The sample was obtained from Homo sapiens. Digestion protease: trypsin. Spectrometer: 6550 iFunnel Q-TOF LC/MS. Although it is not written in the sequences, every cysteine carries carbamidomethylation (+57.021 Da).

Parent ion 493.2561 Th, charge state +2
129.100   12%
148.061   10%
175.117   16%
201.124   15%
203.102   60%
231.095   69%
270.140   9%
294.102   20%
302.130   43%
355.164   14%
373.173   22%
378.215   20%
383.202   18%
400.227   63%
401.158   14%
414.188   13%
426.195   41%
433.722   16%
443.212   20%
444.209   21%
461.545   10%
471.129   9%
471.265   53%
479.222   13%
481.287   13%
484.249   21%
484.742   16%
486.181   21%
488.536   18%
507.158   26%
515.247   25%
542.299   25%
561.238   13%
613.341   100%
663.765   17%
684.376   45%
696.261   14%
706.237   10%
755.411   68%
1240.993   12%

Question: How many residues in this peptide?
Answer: 10 amino acid residues.

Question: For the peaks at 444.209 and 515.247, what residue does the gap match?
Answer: Peak-to-peak difference 71.038; matches alanine (A), residue mass 71.037.

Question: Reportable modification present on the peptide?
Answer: None.

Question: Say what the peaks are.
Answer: 175.117 [y1]; 203.102 [a2]; 231.095 [b2]; 302.130 [b3]; 355.164 [b4-H2O]; 373.173 [b4]; 378.215 [y8^2]; 383.202 [y3-NH3]; 400.227 [y3]; 426.195 [b5-H2O]; 433.722 [y9-H2O^2]; 444.209 [b5]; 471.265 [y4]; 484.249 [precursor-H2O^2]; 484.742 [precursor-NH3^2]; 515.247 [b6]; 542.299 [y5]; 613.341 [y6]; 684.376 [y7]; 755.411 [y8]

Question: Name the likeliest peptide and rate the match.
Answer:
1. TEAAAAAPQR [99%]

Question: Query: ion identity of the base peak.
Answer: The ion y6 gives the peak at m/z 613.341; it corresponds to the last 6 residues (AAAPQR), charge 1+.

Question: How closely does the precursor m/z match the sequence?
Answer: By calculation the m/z is 493.2567, which means an error of -1.2 ppm.